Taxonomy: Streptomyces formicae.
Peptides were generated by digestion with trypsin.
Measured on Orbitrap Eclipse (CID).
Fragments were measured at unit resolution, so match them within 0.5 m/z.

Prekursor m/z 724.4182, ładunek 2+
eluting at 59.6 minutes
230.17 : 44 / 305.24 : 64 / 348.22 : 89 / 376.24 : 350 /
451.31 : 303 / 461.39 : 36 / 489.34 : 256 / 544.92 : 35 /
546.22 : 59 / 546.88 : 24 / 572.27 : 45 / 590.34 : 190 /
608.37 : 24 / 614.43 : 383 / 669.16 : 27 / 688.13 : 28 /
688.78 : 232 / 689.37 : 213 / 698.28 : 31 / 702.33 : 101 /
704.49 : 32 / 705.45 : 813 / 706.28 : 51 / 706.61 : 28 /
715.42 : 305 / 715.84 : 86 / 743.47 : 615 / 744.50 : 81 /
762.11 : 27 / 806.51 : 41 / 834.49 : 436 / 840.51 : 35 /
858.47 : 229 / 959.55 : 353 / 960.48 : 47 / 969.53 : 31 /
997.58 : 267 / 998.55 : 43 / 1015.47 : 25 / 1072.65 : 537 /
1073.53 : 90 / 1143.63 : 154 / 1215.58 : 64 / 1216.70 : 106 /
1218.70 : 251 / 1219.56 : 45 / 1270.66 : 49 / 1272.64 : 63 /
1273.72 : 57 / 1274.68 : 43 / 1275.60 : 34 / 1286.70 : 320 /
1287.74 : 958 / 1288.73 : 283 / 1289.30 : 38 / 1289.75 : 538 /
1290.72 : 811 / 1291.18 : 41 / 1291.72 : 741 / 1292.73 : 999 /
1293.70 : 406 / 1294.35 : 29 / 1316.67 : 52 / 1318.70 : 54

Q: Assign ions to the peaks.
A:
| m/z | ion |
|---|---|
| 451.31 | y1 |
| 614.43 | y2 |
| 743.47 | y3 |
| 858.47 | y4 |
| 959.55 | y5 |
| 1072.65 | y6 |
| 376.24 | b1 |
| 489.34 | b2 |
| 590.34 | b3 |
| 705.45 | b4 |
| 834.49 | b5 |
| 997.58 | b6 |
| 840.51 | y4-H2O |
| 572.27 | b3-H2O |
| 348.22 | a1 |
| 461.39 | a2 |
| 806.51 | a5 |
| 969.53 | a6 |
| 715.42 | precursor-H2O++ |
| 706.28 | b4 isotope |
| 744.50 | y3 isotope |
| 960.48 | y5 isotope |
| 998.55 | b6 isotope |
| 1073.53 | y6 isotope |

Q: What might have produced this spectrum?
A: {"[TMTpro]-ALTDEYK[TMTpro]": "99%"}

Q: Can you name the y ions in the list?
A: y1, y2, y3, y4, y5 and y6.

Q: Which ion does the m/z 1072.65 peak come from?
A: At m/z 1072.65: y6, corresponding to the last 6 residues (LTDEYK), charge 1+.

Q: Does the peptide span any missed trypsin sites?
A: It has none.

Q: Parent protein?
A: Protein translocase subunit SecA (secA, A0A291Q9L4), residues 43 to 49.